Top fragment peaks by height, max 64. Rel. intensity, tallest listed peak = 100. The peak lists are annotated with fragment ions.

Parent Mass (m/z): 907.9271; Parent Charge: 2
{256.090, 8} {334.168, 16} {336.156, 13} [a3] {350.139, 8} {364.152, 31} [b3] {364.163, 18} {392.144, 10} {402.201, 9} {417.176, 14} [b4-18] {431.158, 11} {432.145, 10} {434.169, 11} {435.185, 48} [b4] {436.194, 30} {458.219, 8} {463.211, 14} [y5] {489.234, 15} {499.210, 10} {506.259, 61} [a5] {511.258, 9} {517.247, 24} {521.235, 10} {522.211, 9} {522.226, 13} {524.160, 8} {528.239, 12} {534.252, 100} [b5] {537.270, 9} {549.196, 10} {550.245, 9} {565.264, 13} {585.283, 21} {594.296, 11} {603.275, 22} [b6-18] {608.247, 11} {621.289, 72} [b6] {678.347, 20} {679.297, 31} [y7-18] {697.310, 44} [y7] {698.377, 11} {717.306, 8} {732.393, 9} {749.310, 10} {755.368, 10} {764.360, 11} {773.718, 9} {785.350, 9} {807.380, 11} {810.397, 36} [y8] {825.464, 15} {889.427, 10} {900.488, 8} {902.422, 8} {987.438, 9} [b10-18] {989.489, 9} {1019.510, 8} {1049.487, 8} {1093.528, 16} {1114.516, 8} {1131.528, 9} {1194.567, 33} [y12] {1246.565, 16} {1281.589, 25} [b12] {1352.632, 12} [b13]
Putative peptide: AEYAVSPDTAIYATATGN (prob. 0.90)
Modifications: none | Precursor error: +1.4 ppm | Matched intensity: 50% | Bond coverage: 8 of 17 | Measured neutral mass: 1813.840 Da

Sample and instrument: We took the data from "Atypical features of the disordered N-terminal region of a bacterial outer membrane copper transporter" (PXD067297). This one is from Caulobacter vibrioides NA1000. Recorded for this sample: strain: NA1000; medium: PYE. The protein sample was treated with trypsin for digestion. Acquisition instrument: timsTOF Pro.